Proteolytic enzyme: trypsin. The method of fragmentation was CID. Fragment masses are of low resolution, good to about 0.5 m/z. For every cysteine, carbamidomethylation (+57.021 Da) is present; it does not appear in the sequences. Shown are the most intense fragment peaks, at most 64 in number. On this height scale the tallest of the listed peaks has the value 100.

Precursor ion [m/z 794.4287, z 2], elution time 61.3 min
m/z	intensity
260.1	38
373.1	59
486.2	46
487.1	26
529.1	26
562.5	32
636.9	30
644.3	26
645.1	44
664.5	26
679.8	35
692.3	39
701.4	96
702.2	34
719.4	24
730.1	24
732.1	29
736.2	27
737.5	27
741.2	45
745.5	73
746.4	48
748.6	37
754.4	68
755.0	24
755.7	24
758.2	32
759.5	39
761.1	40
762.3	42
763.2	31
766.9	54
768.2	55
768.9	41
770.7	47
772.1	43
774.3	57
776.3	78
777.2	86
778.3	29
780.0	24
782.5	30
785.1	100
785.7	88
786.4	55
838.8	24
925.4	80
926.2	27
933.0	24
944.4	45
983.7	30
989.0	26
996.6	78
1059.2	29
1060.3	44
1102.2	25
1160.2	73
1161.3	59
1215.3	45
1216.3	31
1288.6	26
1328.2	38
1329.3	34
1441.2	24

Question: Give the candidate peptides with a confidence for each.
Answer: GEIQTDSEELLIIK (prob. 99%)

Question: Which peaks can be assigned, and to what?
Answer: 260.1 is y2, 373.1 is y3, 486.2 is y4, 944.4 is y8, 1288.6 is y11, 645.1 is y11 2+, 701.4 is y12 2+, 529.1 is b5, 1215.3 is b11, 785.1 is prec-H2O 2+, 1216.3 is b11 isotope

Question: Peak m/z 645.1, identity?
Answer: Peak at m/z 645.1, assigned y11 2+: the last 11 residues (QTDSEELLIIK), charge 2+.

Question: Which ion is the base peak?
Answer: m/z 785.1: prec-H2O 2+, the whole peptide after loss of water.

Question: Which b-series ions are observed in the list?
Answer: b5 and b11.